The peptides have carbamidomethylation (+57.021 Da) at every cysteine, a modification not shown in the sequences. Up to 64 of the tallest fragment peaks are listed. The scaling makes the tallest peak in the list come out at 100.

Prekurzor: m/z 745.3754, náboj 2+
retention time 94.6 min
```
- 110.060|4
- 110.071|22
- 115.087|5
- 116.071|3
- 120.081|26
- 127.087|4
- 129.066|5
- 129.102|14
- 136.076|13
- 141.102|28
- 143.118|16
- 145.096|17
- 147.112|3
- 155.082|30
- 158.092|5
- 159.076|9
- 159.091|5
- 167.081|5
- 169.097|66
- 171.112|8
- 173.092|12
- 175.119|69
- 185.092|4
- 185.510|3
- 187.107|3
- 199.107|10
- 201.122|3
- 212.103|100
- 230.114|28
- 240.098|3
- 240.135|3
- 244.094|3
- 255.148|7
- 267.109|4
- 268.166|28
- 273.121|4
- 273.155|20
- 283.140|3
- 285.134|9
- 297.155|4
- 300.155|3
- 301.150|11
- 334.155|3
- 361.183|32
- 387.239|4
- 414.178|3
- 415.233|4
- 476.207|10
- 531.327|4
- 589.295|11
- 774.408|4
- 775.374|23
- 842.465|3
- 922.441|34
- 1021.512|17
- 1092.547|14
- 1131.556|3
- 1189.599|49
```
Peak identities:
175.119: y1
361.183: y3
476.207: y4
589.295: y5
775.374: y6
922.441: y7
1021.512: y8
1092.547: y9
1189.599: y10
173.092: b2
230.114: b3
301.150: b4
158.092: y1-NH3
273.121: y2-NH3
155.082: b2-H2O
212.103: b3-H2O
283.140: b4-H2O
145.096: a2
273.155: a4
129.066: internal GA
141.102: internal AP-CO
143.118: internal AV-CO
159.076: internal TG
169.097: internal AP
171.112: internal AV
240.135: internal APA
268.166: internal PAV
297.155: internal GAPA
300.155: internal LDA
334.155: internal FW
415.233: internal PAVF
120.081: Imm-F
159.091: Imm-W
Hits: {"ATGAPAVFWLDADR": "confident, 99%"}
Molecular formula: C68H100N18O20 | Monoisotopic mass: 1488.7361 Da | Mass error: +0.1 ppm | Bond coverage: 11 of 13 | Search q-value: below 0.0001 | Precursor neutral mass: 1488.736 Da | Order taken from the database: A1-T2, A12-D13

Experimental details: The sample was obtained from Microbacterium sp. LEw-1055. Sample conditions: strain: Viu22. Protease for the digest: trypsin. Note that the instrument was Q Exactive HF.